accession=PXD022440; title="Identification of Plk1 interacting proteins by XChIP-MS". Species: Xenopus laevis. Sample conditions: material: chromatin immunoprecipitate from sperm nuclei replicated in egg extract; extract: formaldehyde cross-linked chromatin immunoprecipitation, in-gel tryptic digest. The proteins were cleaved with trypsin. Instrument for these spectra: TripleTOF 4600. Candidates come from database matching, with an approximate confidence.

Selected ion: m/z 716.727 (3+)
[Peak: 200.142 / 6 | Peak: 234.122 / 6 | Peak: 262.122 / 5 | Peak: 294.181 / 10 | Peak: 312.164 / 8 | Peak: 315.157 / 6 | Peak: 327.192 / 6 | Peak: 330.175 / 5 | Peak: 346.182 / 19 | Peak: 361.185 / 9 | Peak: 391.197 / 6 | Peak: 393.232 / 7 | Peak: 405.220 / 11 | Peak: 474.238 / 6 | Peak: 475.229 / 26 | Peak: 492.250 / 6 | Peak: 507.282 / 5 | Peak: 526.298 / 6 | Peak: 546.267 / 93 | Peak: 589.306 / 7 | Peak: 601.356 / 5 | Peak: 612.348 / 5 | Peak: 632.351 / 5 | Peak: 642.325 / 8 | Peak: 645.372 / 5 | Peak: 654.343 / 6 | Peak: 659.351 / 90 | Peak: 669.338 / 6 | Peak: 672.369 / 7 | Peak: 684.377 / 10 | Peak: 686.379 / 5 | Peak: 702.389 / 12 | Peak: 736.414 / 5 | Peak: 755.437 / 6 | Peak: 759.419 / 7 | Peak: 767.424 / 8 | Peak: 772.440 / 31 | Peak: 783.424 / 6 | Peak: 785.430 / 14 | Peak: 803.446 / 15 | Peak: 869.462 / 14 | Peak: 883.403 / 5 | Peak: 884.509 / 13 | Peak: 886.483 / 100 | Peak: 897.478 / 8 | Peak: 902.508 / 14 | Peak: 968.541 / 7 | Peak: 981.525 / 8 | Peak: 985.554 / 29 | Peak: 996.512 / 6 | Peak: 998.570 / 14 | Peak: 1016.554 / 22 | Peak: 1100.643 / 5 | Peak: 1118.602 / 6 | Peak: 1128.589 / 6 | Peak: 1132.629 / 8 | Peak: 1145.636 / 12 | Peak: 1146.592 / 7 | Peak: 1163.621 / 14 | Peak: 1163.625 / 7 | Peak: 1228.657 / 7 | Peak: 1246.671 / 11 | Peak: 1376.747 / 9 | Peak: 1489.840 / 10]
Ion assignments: y8+ = 886.483, y5+ = 546.267, y6+ = 659.351, y7+ = 772.440, y9+ = 985.554, y4+ = 475.229, b9+ = 1016.554, y3+ = 346.182, b7+ = 803.446, b7-H2O+ = 785.430, y8-NH3+ = 869.462, b10+ = 1163.621, b8+ = 902.508, b8-H2O+ = 884.509, b6+ = 702.389, b3+ = 405.220, y11+ = 1246.671, b13+ = 1489.840, b6-H2O+ = 684.377, b12+ = 1376.747, y6-NH3+ = 642.325, y10+ = 1132.629, b10-NH3+ = 1146.592, b5+ = 589.306, y11-H2O+ = 1228.657, y9-NH3+ = 968.541, b4-H2O+ = 474.238, b4+ = 492.250, y6++ = 330.175, b13-H2O++ = 736.414, internal NF = 262.122
Assignment: EKFSPLTVNFVNLLAENGR
Conf.: 99%
PTMs: none
Molecular formula: C97H154N26O29
Calculated mass: 2147.1375 Da
Matched intensity: 74%
Bonds covered: 14 of 18
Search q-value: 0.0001
Observed mass: 2147.159 Da